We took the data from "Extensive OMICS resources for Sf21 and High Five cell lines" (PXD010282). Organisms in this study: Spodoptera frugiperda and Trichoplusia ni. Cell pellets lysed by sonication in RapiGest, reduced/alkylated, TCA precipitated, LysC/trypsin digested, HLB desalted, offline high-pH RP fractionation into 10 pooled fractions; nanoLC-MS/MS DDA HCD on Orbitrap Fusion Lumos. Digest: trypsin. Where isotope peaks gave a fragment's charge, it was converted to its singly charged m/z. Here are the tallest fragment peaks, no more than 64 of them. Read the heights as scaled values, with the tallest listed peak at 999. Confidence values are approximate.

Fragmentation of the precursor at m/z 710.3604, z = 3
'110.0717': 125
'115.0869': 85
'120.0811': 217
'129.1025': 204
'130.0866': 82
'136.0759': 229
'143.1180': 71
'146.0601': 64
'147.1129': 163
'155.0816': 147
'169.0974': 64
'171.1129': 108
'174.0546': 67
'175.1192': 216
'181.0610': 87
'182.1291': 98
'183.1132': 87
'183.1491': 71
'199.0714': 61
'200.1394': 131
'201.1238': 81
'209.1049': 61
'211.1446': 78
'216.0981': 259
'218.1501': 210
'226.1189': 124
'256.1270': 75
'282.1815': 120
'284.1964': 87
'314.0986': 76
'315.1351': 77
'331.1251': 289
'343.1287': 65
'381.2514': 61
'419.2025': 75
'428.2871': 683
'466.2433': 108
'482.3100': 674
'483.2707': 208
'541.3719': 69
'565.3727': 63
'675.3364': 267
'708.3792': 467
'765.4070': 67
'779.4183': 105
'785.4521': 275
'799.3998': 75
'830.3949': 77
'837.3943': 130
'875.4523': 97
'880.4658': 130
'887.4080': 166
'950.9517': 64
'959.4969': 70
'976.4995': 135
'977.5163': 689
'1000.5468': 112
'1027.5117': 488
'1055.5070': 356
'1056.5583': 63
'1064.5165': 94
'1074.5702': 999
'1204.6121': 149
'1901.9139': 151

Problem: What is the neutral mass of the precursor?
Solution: Computed: 2128.059 Da. Method: (m/z − 1.00728) × 3.

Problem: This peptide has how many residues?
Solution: Its length is 19 residues.

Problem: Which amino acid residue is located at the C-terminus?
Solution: That is arginine (R).

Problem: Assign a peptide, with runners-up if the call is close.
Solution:
1. FDRPWQGPAPPTAPQPPNR (prob. 99%)

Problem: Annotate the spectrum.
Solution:
175.12,y1
483.27,y4
708.38,y6
779.42,y7
880.47,y8
977.52,y9
1074.57,y10
419.20,b3
830.39,b6
1055.51,b9
466.24,y4-NH3
1056.56,y10-H2O
1027.51,a9
226.12,internal-GPA
120.08,imm. F

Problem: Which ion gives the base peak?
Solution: That peak, m/z 1074.5702, is y10: the last 10 residues (PPTAPQPPNR), charge 1+.